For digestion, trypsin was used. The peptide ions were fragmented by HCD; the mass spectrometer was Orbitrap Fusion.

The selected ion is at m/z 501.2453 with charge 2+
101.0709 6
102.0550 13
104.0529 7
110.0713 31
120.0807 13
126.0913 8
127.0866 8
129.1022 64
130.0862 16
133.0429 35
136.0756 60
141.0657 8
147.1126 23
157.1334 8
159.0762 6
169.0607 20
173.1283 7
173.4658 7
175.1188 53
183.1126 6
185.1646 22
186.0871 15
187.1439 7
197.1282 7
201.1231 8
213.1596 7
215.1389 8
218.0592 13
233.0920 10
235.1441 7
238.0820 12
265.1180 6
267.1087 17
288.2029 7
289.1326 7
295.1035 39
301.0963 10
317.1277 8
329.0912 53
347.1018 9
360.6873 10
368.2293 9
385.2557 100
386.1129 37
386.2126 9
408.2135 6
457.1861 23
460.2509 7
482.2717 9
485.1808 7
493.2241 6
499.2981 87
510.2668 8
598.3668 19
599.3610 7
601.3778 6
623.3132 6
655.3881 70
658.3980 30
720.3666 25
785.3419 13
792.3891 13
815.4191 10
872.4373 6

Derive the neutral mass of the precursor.
The neutral mass is 1000.476 Da, from (m/z − 1.00728) × 2.

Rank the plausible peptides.
EGC[Carbamidomethyl]GVNPLR 0.99

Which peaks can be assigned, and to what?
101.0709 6 unassigned
102.0550 13 a1
104.0529 7 unassigned
110.0713 31 unassigned
120.0807 13 unassigned
126.0913 8 unassigned
127.0866 8 unassigned
129.1022 64 unassigned
130.0862 16 unassigned
133.0429 35 imm(C(cam))
136.0756 60 unassigned
141.0657 8 unassigned
147.1126 23 unassigned
157.1334 8 unassigned
159.0762 6 a2
169.0607 20 b2-H2O
173.1283 7 unassigned
173.4658 7 unassigned
175.1188 53 y1
183.1126 6 unassigned
185.1646 22 unassigned
186.0871 15 unassigned
187.1439 7 unassigned
197.1282 7 unassigned
201.1231 8 unassigned
213.1596 7 unassigned
215.1389 8 unassigned
218.0592 13 int. GC[Carbamidomethyl]
233.0920 10 unassigned
235.1441 7 unassigned
238.0820 12 unassigned
265.1180 6 unassigned
267.1087 17 unassigned
288.2029 7 y2
289.1326 7 unassigned
295.1035 39 unassigned
301.0963 10 unassigned
317.1277 8 int. C[Carbamidomethyl]GV
329.0912 53 b3-H2O
347.1018 9 b3
360.6873 10 unassigned
368.2293 9 y3-NH3
385.2557 100 y3
386.1129 37 b4-H2O
386.2126 9 unassigned
408.2135 6 y7++
457.1861 23 unassigned
460.2509 7 unassigned
482.2717 9 y4-NH3
485.1808 7 b5-H2O
493.2241 6 unassigned
499.2981 87 y4
510.2668 8 unassigned
598.3668 19 y5
599.3610 7 unassigned
601.3778 6 unassigned
623.3132 6 unassigned
655.3881 70 y6
658.3980 30 unassigned
720.3666 25 unassigned
785.3419 13 unassigned
792.3891 13 unassigned
815.4191 10 y7
872.4373 6 y8

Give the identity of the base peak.
The signal at m/z 385.2557 is annotated y3: the last 3 residues (PLR), charge 1+.

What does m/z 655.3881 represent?
At m/z 655.3881: y6, corresponding to the last 6 residues (GVNPLR), charge 1+.